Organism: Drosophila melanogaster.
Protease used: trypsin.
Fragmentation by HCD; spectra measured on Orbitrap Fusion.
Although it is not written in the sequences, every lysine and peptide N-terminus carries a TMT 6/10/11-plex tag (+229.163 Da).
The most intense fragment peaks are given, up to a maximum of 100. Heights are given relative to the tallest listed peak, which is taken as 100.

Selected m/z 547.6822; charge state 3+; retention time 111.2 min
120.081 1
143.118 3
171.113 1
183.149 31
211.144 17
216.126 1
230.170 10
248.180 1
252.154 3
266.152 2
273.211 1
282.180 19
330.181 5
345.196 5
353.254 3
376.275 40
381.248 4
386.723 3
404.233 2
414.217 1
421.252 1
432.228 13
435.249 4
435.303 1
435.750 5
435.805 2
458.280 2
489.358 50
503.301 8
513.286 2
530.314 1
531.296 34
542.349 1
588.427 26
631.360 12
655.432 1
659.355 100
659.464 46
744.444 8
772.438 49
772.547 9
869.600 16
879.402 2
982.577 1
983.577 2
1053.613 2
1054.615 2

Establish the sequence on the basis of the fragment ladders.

Neutral precursor mass: 1640.025 Da, from m/z 547.6822 at charge 3+.

y series, read from the C-terminus, starting from water plus a proton (19.018):
y1 376.275: +357.257 = K(+229.16)
y2 489.358: +113.083 = L/I
y3 588.427: +99.069 = V
y4 659.464: +71.037 = A
y5 772.547: +113.083 = L/I
y6 869.600: +97.053 = P
Final y -> MH+: 771.43 = an unresolved gap

b series read N-terminus first; origin at a proton (1.007):
b1 345.196: +344.189 = D with the terminal +229.16
b2 432.228: +87.032 = S
b3 531.296: +99.068 = V
b4 659.355: +128.059 = Q
b5 772.438: +113.083 = L/I
b7 982.577: +210.139 = a gap, perhaps L/I + P
b8 1053.613: +71.036 = A
Last b ion to whole peptide (MH+, less water): 569.41 = an unresolved gap

The peptide matched here is DSVQIPIAVLK; its mass is calculated as 1640.028 Da. The mass differences alone cannot distinguish L from I.

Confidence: 99%
Assignments: y1+ = 376.28 | y2+ = 489.36 | y3+ = 588.43 | y4+ = 659.46 | y5+ = 772.55 | y6+ = 869.60 | y6++ = 435.30 | b1+ = 345.20 | b2+ = 432.23 | b3+ = 531.30 | b4+ = 659.36 | b5+ = 772.44 | b7+ = 982.58 | b8+ = 1053.61 | b2-H2O+ = 414.22 | b3-H2O+ = 513.29 | a2+ = 404.23 | a3+ = 503.30 | a4+ = 631.36 | a5+ = 744.44 | internal AV-CO = 143.12 | internal AV = 171.11 | internal IP-CO = 183.15 | internal IP = 211.14 | internal PIA = 282.18 | internal PIAV = 381.25 | tag ion = 230.17 | b7+ iso1 = 983.58 | b8+ iso1 = 1054.62